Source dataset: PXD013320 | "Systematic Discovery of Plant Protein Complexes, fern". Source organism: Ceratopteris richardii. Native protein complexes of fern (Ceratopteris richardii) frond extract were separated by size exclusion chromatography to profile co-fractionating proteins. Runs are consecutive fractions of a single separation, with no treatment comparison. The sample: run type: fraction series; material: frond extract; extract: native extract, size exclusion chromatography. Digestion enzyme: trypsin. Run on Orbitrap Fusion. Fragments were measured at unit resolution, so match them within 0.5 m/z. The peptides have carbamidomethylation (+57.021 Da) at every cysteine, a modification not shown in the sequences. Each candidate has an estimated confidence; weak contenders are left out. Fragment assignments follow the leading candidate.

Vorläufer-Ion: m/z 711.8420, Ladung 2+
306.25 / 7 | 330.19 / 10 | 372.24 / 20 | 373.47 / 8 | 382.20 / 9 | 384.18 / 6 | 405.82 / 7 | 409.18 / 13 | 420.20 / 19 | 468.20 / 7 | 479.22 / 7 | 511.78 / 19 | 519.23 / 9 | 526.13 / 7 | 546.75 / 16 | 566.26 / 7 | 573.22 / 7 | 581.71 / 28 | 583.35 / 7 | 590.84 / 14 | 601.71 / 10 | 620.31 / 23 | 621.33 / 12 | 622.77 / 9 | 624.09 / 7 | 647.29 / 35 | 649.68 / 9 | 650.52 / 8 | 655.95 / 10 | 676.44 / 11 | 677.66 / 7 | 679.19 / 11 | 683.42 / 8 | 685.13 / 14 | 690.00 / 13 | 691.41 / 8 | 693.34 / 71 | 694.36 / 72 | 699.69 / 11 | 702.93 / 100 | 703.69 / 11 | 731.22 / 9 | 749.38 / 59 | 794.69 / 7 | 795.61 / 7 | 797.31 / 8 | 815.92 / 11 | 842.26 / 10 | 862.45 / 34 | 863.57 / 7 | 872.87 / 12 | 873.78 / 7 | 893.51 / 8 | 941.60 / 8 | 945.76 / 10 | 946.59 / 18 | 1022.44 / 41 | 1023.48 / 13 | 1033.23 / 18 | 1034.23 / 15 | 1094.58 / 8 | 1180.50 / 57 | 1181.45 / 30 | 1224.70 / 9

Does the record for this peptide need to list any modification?
No, nothing to report.

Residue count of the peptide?
The peptide is 13 residues long.

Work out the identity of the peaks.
{"702.93": "precursor-H2O²⁺", "749.38": "y7", "1180.50": "y11", "1022.44": "y9", "862.45": "y8", "1181.45": "y11 13C", "620.31": "y6", "511.78": "y9²⁺", "420.20": "y4", "590.84": "y11²⁺", "1023.48": "y9 13C", "621.33": "y6 13C", "330.19": "b3", "519.23": "y5", "863.57": "y8 13C", "384.18": "b4-NH3"}

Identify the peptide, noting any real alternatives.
{"LESACIETVESGK": "near certain"}

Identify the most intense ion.
What appears at m/z 702.93 is precursor-H2O²⁺, namely the whole peptide after loss of water.